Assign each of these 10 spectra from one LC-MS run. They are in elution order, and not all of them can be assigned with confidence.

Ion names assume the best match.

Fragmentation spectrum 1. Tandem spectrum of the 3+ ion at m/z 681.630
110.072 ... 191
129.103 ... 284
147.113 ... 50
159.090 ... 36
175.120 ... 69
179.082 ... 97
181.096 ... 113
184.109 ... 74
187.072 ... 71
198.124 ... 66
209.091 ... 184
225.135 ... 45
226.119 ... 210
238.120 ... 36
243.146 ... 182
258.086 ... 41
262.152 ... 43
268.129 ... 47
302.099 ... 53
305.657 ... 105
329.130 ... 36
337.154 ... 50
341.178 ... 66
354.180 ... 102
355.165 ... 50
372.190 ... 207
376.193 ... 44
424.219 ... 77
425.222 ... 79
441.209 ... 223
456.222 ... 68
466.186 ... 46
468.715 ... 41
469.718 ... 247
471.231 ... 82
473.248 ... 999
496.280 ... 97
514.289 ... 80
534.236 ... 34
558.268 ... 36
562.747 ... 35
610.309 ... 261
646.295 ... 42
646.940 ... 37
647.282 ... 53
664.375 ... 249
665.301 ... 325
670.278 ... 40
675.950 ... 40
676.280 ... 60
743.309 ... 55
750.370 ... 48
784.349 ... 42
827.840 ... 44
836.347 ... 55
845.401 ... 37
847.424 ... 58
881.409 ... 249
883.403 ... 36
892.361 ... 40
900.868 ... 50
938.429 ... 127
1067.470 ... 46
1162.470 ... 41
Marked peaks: {"y1": 175.120, "y2": 262.152, "y3": 376.193, "y4": 473.248, "y5": 610.309, "y5(2+)": 305.657, "y6(2+)": 341.178, "y7": 784.349, "y8": 881.409, "y8(2+)": 441.209, "y10": 1067.470, "y10(2+)": 534.236, "y14(2+)": 743.309, "y15(2+)": 836.347, "y16(2+)": 900.868, "b2": 243.146, "b3": 372.190, "b4": 558.268, "b10": 1162.470, "y4-NH3": 456.222, "y15-NH3(2+)": 827.840, "y16-NH3(2+)": 892.361, "b2-H2O": 225.135, "b2-NH3": 226.119, "b3-H2O": 354.180, "b3-NH3": 355.165, "parent-NH3(3+)": 675.950, "GE internal": 187.072, "EDG internal": 302.099, "H immonium": 110.072, "W immonium": 159.090, "parent-NH3(3+) 13C": 676.280}
Best match: NKEWSSEDGEPCAHPNSR [98%]
Theoretical neutral mass: 2041.8548 Da | Bond coverage: 12 of 17 | Organism: Homo sapiens | Precursor neutral mass: 2041.868 Da

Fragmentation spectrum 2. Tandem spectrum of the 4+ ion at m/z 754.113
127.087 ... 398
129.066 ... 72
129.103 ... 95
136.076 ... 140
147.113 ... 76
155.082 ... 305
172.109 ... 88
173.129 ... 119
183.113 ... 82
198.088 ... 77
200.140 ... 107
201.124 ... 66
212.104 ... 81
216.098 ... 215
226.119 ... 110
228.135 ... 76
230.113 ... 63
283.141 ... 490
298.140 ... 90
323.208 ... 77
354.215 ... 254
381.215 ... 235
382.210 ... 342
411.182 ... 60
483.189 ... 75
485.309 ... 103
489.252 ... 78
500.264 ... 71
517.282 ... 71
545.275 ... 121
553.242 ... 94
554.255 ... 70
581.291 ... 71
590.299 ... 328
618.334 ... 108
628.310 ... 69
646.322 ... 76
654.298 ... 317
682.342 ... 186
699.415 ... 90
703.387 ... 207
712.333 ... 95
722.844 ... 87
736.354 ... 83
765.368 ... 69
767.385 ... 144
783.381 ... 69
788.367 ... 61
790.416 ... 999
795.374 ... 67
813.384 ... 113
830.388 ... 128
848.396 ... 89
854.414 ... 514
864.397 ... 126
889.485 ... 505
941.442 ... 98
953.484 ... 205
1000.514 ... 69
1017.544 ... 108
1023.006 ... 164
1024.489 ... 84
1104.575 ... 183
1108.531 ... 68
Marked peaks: {"y1": 147.113, "y5": 654.298, "y6": 767.385, "y7": 854.414, "y8": 953.484, "b2": 155.082, "b3": 283.141, "b4": 382.210, "b5": 545.275, "b6": 646.322, "b8": 848.396, "y1-H2O": 129.103, "y4-CH4SO": 489.252, "y5-CH4SO": 590.299, "y6-CH4SO": 703.387, "y7-CH4SO": 790.416, "y8-CH4SO": 889.485, "y9-CH4SO": 1017.544, "y10-CH4SO": 1104.575, "b6-H2O": 628.310, "b8-H2O": 830.388, "b10-H2O": 1024.489, "a2": 127.087, "a4": 354.215, "a5": 517.282, "Y immonium": 136.076}
Best match: GPQVYTMAPPK[Carbamidomethyl]EEMTQSQVSITC[Carbamidomethyl]M[Oxidation]VK [25%]; alternatively GPQVYTMAPPKEEM[Carbamidomethyl]TQSQVSITC[Carbamidomethyl]M[Oxidation]VK [5%]
Precursor neutral mass: 3012.423 Da

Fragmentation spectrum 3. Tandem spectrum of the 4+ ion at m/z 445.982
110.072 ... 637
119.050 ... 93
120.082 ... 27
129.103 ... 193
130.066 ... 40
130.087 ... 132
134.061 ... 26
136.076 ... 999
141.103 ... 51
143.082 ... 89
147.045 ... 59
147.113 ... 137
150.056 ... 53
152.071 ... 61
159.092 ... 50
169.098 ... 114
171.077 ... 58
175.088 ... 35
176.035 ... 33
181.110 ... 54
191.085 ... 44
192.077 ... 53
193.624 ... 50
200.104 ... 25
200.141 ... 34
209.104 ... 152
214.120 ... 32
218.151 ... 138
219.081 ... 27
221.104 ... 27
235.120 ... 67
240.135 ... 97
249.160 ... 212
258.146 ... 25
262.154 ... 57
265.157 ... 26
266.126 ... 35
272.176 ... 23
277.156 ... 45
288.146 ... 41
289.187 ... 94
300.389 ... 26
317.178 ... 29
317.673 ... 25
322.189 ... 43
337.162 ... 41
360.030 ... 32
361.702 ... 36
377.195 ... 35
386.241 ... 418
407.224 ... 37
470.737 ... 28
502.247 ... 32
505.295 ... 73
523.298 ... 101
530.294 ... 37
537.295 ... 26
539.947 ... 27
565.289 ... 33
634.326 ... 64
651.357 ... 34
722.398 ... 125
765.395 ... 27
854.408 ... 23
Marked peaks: {"y1": 147.113, "y2": 218.151, "y3": 289.187, "y4": 386.241, "y4(2+)": 193.624, "y5": 523.298, "y5(2+)": 262.154, "y6": 651.357, "y7": 722.398, "y7(2+)": 361.702, "y9(2+)": 470.737, "y14(3+)": 539.947, "b2": 277.156, "y1-H2O": 129.103, "y1-NH3": 130.087, "y2-H2O": 200.141, "y6-NH3": 634.326, "y6-NH3(2+)": 317.673, "a2": 249.160, "PA-CO internal": 141.103, "AA internal": 143.082, "PA internal": 169.098, "SM-CO internal": 191.085, "AQ internal": 200.104, "SM internal": 219.081, "HP internal": 235.120, "PAA internal": 240.135, "AH[Carbamidomethyl] internal": 266.126, "AQH internal": 337.162, "HPAA internal": 377.195, "LAH[Carbamidomethyl]W internal": 565.289, "H immonium": 110.072, "Y immonium": 136.076, "W immonium": 159.092}
Best match: YLAH[Carbamidomethyl]WLSMAQHPAAK [60%]; alternatively [Carbamidomethyl]-YLAHWLSMAQHPAAK [10%]
Precursor neutral mass: 1779.899 Da

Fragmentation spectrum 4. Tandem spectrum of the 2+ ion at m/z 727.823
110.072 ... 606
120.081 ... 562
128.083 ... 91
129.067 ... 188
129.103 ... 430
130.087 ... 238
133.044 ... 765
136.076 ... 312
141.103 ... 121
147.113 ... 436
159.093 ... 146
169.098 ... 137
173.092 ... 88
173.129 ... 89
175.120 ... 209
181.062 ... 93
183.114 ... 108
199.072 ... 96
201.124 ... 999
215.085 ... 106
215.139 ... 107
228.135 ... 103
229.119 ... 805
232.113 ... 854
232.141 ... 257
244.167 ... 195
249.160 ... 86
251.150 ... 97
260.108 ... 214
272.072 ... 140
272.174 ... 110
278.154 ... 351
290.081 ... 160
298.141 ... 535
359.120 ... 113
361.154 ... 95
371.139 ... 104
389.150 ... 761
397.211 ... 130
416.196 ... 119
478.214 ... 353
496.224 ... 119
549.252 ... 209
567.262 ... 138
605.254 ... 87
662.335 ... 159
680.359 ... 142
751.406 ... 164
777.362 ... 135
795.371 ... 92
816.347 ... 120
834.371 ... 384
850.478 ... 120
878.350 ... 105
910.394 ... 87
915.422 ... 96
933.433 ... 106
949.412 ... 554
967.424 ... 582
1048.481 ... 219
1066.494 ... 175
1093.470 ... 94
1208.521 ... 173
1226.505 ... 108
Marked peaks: {"y1": 147.113, "y2": 278.154, "y3": 496.224, "y4": 567.262, "y6": 795.371, "y7": 910.394, "y8": 967.424, "y9": 1066.494, "b2": 229.119, "b3": 389.150, "y1-H2O": 129.103, "y1-NH3": 130.087, "y3-H2O": 478.214, "y4-H2O": 549.252, "y6-H2O": 777.362, "y8-H2O": 949.412, "y9-H2O": 1048.481, "y10-H2O": 1208.521, "y10-NH3(2+)": 605.254, "b3-H2O": 371.139, "a2": 201.124, "a3": 361.154, "C[Carbamidomethyl]V-CO internal": 232.113, "C[Carbamidomethyl]V internal": 260.108, "EC[Carbamidomethyl]-H2O internal": 272.072, "EC[Carbamidomethyl] internal": 290.081, "C(cam) immonium": 133.044, "W immonium": 159.093}
Best match: VEC[Carbamidomethyl]VGDDIAW[Dioxidation]MK [90%]
Theoretical neutral mass: 1453.6218 Da | Bond coverage: 9 of 11 | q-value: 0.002 | Organism: Homo sapiens | Precursor neutral mass: 1453.631 Da

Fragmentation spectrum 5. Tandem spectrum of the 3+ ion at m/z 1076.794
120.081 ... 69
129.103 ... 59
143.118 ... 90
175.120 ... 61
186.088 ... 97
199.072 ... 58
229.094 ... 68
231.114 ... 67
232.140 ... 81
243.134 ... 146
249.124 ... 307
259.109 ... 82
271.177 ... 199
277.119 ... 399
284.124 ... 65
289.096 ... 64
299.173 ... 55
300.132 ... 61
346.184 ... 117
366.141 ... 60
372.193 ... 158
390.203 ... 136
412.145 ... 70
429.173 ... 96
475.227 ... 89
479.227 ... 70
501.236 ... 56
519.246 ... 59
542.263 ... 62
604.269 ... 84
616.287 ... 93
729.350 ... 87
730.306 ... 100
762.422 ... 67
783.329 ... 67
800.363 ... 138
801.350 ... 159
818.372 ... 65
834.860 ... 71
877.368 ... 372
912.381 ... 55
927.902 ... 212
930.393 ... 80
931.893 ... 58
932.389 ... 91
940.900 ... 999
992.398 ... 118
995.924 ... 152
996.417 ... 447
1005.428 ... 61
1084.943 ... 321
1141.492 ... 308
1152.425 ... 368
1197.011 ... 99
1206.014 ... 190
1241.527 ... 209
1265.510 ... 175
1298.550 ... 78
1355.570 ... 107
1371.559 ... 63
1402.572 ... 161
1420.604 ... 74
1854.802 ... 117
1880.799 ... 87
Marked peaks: {"y1": 175.120, "y2": 232.140, "y3": 346.184, "y4": 475.227, "y5": 604.269, "y8": 877.368, "y9": 992.398, "y10": 1152.425, "y11": 1265.510, "y12": 1402.572, "y14(2+)": 834.860, "y16": 1880.799, "y16(2+)": 940.900, "y18(2+)": 1084.943, "y19(2+)": 1141.492, "y20(2+)": 1206.014, "y21(2+)": 1241.527, "y22(2+)": 1298.550, "y23(2+)": 1355.570, "b2": 277.119, "b3": 390.203, "b4": 519.246, "b7": 818.372, "y16-H2O(2+)": 931.893, "y16-NH3(2+)": 932.389, "y17-H2O(2+)": 995.924, "y17-NH3(2+)": 996.417, "y20-H2O(2+)": 1197.011, "b2-H2O": 259.109, "b3-H2O": 372.193, "b4-H2O": 501.236, "b6-NH3": 730.306, "b7-H2O": 800.363, "b7-NH3": 801.350, "b8-NH3": 930.393, "a2": 249.124, "NA internal": 186.088, "NN internal": 229.094, "LE internal": 243.134, "C[Carbamidomethyl]Q internal": 289.096, "NNA internal": 300.132, "PDH[Oxidation] internal": 366.141, "ENNA internal": 429.173, "PDH[Oxidation]I internal": 479.227, "PDH[Oxidation]IH internal": 616.287, "F immonium": 120.081}
Best match: EFLENNAELC[Carbamidomethyl]QPDH[Oxidation]IHIC[Carbamidomethyl]DGSEEENGR [70%]
Precursor neutral mass: 3227.360 Da

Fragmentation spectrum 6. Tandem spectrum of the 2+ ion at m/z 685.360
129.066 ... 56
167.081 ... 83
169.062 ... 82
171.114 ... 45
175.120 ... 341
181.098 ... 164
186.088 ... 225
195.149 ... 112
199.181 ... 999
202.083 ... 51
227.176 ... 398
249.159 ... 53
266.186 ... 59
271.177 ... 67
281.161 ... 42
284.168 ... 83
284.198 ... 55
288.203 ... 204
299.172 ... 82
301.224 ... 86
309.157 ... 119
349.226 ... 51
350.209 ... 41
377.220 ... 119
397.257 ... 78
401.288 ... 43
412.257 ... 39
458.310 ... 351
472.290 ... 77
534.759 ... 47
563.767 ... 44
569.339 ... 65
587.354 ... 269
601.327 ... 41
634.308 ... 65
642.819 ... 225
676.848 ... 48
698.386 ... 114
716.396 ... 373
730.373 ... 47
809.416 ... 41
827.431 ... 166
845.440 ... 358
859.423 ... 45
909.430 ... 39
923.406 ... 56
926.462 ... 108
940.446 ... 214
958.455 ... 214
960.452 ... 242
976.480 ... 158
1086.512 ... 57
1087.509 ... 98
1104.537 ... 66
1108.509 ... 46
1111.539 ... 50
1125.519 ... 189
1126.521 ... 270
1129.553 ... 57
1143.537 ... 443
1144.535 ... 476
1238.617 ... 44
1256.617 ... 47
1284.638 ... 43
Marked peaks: none made
Best match: unknown
Precursor neutral mass: 1368.705 Da

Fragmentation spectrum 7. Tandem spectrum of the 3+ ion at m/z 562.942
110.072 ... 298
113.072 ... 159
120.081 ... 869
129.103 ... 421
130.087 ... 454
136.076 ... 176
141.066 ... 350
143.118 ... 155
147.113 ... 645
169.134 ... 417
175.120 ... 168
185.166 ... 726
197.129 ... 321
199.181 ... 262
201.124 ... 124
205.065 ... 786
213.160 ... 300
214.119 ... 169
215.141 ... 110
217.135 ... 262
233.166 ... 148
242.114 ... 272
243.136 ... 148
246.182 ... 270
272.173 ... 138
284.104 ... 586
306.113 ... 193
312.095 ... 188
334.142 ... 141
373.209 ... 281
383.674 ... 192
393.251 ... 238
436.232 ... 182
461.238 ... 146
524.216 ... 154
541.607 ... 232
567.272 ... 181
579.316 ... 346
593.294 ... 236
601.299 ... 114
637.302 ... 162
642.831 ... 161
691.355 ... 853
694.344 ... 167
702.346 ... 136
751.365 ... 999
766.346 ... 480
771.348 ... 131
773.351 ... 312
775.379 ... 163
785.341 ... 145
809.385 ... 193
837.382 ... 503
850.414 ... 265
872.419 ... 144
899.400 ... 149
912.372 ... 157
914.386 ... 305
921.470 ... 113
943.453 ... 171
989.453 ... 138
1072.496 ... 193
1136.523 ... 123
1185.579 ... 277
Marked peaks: {"y1": 147.113, "y2": 246.182, "y3": 393.251, "y3(2+)": 197.129, "y5": 579.316, "y6": 694.344, "y7": 751.365, "y9": 921.470, "y9(2+)": 461.238, "y10": 1072.496, "y11": 1185.579, "y11(2+)": 593.294, "y12(2+)": 642.831, "y13(2+)": 691.355, "b2": 205.065, "b3": 306.113, "b7": 766.346, "b8": 837.382, "y1-H2O": 129.103, "y1-NH3": 130.087, "b2-CH4SO": 141.066, "b3-CH4SO": 242.114, "b7-CH4SO": 702.346, "a8": 809.385, "parent-CH4SO(3+)": 541.607, "VL-CO internal": 185.166, "VL internal": 213.160, "GEF internal": 334.142, "F immonium": 120.081}
Best match: M[Oxidation]GTPVLEAVGDGEFVK with a sodium ion in place of a proton (+21.982 Da); the site is not settled [90%]
Organism: Homo sapiens | Precursor neutral mass: 1685.804 Da

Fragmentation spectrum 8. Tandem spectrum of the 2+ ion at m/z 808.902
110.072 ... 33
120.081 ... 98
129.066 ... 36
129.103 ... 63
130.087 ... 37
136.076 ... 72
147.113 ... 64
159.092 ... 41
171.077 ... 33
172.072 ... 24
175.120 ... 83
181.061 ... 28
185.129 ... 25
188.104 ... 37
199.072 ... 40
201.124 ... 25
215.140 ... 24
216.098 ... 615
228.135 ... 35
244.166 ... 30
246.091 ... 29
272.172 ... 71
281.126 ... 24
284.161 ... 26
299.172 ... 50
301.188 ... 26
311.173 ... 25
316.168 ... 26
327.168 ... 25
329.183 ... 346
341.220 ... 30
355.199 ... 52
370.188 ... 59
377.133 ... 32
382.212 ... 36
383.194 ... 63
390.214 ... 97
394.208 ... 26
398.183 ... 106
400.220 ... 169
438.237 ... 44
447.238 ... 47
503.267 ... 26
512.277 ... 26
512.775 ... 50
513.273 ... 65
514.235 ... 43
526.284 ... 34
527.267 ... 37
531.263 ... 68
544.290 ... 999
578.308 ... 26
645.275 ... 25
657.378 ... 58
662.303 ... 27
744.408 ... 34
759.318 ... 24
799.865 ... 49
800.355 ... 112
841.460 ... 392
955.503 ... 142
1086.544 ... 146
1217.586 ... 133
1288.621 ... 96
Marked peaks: none made
Best match: not identified
Precursor neutral mass: 1615.789 Da

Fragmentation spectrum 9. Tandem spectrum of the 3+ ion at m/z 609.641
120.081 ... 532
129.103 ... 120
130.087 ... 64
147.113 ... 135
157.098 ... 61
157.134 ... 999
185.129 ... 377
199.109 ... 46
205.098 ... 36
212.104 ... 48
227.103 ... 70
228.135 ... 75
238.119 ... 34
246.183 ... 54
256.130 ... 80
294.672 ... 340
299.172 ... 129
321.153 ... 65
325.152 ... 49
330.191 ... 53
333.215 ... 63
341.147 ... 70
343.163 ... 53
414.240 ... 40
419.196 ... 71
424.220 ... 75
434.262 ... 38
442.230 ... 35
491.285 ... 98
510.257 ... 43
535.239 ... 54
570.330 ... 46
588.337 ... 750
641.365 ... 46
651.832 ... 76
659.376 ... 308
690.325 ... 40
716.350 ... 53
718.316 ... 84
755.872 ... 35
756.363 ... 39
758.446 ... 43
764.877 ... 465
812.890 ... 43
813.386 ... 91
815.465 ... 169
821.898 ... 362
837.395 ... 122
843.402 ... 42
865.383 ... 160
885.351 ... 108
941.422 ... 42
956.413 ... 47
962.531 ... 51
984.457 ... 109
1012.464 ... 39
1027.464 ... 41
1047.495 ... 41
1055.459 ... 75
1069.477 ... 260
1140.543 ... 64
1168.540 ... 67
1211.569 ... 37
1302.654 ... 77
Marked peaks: none made
Best match: none found
Precursor neutral mass: 1825.901 Da

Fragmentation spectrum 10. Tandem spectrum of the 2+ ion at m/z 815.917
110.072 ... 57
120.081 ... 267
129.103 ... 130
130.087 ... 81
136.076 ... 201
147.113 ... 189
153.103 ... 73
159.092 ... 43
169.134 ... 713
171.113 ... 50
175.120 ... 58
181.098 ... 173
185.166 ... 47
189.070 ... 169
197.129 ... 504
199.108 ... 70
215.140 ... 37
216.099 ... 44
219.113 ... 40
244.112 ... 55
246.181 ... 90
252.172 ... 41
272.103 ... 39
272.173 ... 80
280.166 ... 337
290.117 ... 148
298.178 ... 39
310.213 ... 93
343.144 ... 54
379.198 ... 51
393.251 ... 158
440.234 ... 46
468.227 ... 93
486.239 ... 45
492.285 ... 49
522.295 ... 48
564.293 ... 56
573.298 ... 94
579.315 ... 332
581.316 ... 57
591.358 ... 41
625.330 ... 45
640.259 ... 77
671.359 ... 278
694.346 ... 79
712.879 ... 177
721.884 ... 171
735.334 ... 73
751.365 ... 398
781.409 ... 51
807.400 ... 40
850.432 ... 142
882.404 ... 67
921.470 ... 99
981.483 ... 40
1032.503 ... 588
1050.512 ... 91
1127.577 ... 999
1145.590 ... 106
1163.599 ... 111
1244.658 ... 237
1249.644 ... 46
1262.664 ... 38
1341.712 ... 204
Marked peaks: {"y1": 147.113, "y2": 246.181, "y3": 393.251, "y4": 522.295, "y5": 579.315, "y6": 694.346, "y7": 751.365, "y8": 850.432, "y9": 921.470, "y10": 1032.503, "y11": 1145.590, "y11(2+)": 573.298, "y12": 1244.658, "y13": 1341.712, "y13(2+)": 671.359, "y14(2+)": 721.884, "b2": 189.070, "b3": 290.117, "b5": 486.239, "y1-H2O": 129.103, "y1-NH3": 130.087, "y11-H2O": 1127.577, "y11-H2O(2+)": 564.293, "y14-H2O(2+)": 712.879, "b5-H2O": 468.227, "b6-H2O": 581.316, "parent-NH3(2+)": 807.400, "PV-CO internal": 169.134, "AV internal": 171.113, "TP-H2O internal": 181.098, "PV internal": 197.129, "TP internal": 199.108, "TPV-H2O internal": 280.166, "TPV internal": 298.178, "PVL internal": 310.213, "PVLE[Dehydrated]A internal": 492.285, "F immonium": 120.081}
Best match: MGTPVLE[Dehydrated]AVGDGEFVK [85%]
Theoretical neutral mass: 1629.8072 Da | Bond coverage: 14 of 15 | Organism: Homo sapiens | Precursor neutral mass: 1629.819 Da

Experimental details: Sample organism: Homo sapiens. Digestion: trypsin. Tandem mass spectra were obtained on Q Exactive by means of HCD fragmentation.